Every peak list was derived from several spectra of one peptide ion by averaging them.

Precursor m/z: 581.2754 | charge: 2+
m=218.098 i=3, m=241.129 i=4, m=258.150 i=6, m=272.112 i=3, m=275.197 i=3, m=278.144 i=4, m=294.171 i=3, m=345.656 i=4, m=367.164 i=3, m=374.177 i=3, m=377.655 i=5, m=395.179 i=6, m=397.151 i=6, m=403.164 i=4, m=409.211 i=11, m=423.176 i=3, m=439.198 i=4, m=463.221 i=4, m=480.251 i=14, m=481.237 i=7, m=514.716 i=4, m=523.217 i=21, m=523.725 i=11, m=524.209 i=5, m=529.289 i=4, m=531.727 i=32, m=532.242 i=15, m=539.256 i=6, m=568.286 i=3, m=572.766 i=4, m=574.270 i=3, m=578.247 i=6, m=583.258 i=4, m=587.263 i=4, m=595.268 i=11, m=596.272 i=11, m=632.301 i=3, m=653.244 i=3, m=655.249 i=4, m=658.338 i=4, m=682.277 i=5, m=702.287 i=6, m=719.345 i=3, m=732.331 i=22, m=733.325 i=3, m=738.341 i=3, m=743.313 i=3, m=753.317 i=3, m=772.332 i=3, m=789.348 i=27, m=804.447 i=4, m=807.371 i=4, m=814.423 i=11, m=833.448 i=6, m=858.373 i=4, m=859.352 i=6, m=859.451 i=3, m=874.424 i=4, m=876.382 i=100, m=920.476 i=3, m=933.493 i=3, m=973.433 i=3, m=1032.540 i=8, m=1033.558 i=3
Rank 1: VWSGHDAFSR - 99%
Modifications: none
Elemental formula: C52H72N16O15
Calculated mass: 1160.5363 Da
Cleavages seen: 7 of 9
Order not shown by the fragments: F8-R10
Marked peaks: 409.211 y(3), 480.251 y(4), 595.268 y(5), 732.331 y(6), 789.348 y(7), 395.179 y(7)²⁺, 876.382 y(8), 531.727 y(9)²⁺, 682.277 b(6), 753.317 b(7), 463.221 y(4)-NH3, 578.247 y(5)-NH3, 772.332 y(7)-NH3, 858.373 y(8)-H2O, 859.352 y(8)-NH3, 523.217 y(9)-NH3²⁺, 258.150 a(2), 523.725 y(9)-NH3²⁺ isotope, 733.325 y(6) isotope

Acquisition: The sample derives from Zea mays. The peptide ions were fragmented by CID.